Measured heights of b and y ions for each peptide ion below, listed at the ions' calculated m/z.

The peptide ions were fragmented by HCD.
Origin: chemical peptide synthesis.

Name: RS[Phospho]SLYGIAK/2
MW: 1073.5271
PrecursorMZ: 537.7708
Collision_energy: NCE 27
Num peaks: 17
147.113 62 y1
218.150 100 y2
324.107 17 b2
331.234 6 y3
344.147 2 b5++
372.657 4 b6++
388.255 18 y4
411.139 1 b3
429.199 4 b7++
524.223 10 b4
551.319 12 y5
664.403 2 y6
687.286 15 b5
744.308 51 b6
751.435 12 y7
857.392 58 b7
928.429 39 b8

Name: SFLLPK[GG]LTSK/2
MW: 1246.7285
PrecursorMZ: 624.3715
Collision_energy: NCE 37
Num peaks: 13
147.113 3 y1
234.145 4 y2
235.108 82 b2
335.193 4 y3
348.192 31 b3
394.237 17 y6++
448.277 11 y4
450.779 2 y7++
457.279 3 b7++
690.414 9 y5
787.467 100 y6
900.551 19 y7
1013.635 7 y8

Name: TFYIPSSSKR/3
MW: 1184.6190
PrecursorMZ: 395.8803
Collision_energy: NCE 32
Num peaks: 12
175.119 14 y1
249.123 9 b2
282.659 2 y5++
303.214 2 y2
331.185 69 y6++
387.727 4 y7++
390.246 3 y3
412.187 2 b3
477.278 16 y4
564.310 35 y5
661.363 100 y6
774.447 3 y7

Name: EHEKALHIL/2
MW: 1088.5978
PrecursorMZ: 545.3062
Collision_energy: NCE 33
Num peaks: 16
132.102 4 y1
245.186 40 y2
267.109 100 b2
382.245 31 y3
396.151 31 b3
423.217 71 b7++
479.759 44 b8++
480.785 31 y8++
495.329 5 y4
524.246 4 b4
566.366 11 y5
595.283 7 b5
694.461 22 y6
708.367 15 b6
823.504 35 y7
845.426 36 b7

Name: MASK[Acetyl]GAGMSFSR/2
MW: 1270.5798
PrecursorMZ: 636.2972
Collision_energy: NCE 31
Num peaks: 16
175.119 4 y1
203.085 15 b2
262.151 4 y2
290.117 4 b3
409.219 4 y3
491.742 9 y9++
496.251 11 y4
517.244 1 b5
535.258 4 y10++
627.292 8 y5
684.313 30 y6
755.350 20 y7
812.372 100 y8
982.477 15 y9
1069.510 27 y10
1140.547 9 y11

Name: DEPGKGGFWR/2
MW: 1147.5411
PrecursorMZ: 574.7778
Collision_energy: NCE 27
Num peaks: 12
175.119 2 y1
245.077 5 b2
375.706 2 y6++
404.217 2 y7++
452.743 100 y8++
508.267 12 y3
517.264 7 y9++
565.288 5 y4
622.310 14 y5
750.405 2 y6
807.426 5 y7
904.479 10 y8

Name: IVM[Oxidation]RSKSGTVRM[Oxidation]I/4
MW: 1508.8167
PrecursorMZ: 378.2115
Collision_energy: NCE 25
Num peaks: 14
132.102 3 y1
213.160 3 b2
411.236 7 b11+++
433.229 23 y11+++
435.238 12 y3
454.255 3 y8++
460.248 26 b12+++
466.251 100 y12+++
488.766 3 b9++
534.307 5 y4
635.354 1 y5
649.339 2 y11++
692.376 2 y6
779.408 2 y7

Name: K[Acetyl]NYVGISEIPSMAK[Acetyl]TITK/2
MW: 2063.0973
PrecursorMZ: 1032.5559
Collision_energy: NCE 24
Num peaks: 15
285.156 10 b2
448.219 34 b3
547.287 33 b4
604.309 6 b5
703.435 5 y6
717.393 17 b6
933.468 9 b8
1018.560 100 y9
1046.552 21 b9
1131.644 23 y10
1260.687 15 y11
1347.719 61 y12
1460.803 6 y13
1517.824 53 y14
1616.893 8 y15

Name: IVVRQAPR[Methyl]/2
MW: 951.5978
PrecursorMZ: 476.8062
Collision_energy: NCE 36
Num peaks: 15
189.135 67 y1
213.160 100 b2
286.187 39 y2
298.698 3 b5++
312.228 3 b3
321.196 10 y5++
334.216 4 b6++
357.224 28 y3
370.730 22 y6++
420.264 13 y7++
485.283 61 y4
596.388 21 b5
667.425 65 b6
740.453 3 y6
764.478 17 b7

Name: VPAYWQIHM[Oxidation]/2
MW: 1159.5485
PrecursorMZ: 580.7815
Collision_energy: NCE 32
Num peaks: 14
166.053 17 y1
197.128 40 b2
268.166 18 b3
303.112 67 y2
416.196 25 y3
431.229 9 b4
531.247 100 y8++
544.255 23 y4
730.334 53 y5
745.367 6 b6
858.451 7 b7
893.397 74 y6
964.435 65 y7
1061.487 20 y8

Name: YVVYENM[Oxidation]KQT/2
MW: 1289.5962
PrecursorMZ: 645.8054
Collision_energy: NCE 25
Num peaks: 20
120.066 3 y1
248.124 5 y2
263.139 100 b2
362.207 26 b3
376.219 7 y3
465.205 5 y7++
514.740 17 y8++
523.254 4 y4
525.271 3 b4
564.274 1 y9++
586.276 6 b9++
637.297 24 y5
654.313 3 b5
766.340 22 y6
915.392 3 b7
929.403 62 y7
1028.472 63 y8
1043.487 5 b8
1127.540 4 y9
1171.545 1 b9

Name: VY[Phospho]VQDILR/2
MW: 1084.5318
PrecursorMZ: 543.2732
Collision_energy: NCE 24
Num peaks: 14
175.119 14 y1
288.203 17 y2
343.105 99 b2
372.224 2 y6++
401.287 19 y3
442.174 29 b3
516.314 31 y4
570.232 12 b4
644.373 45 y5
685.259 12 b5
743.441 100 y6
798.343 6 b6
911.427 3 b7
986.471 40 y7

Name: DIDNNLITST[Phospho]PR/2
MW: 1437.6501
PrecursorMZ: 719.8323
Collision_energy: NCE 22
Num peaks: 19
175.119 2 y1
229.118 10 b2
272.172 29 y2
344.145 7 b3
453.186 15 y3
458.188 5 b4
540.218 21 y4
572.231 13 b5
605.777 16 y10++
641.265 100 y5
685.315 42 b6
754.349 76 y6
798.399 20 b7
867.434 22 y7
899.447 6 b8
981.477 11 y8
986.479 3 b9
1095.519 10 y9
1210.546 16 y10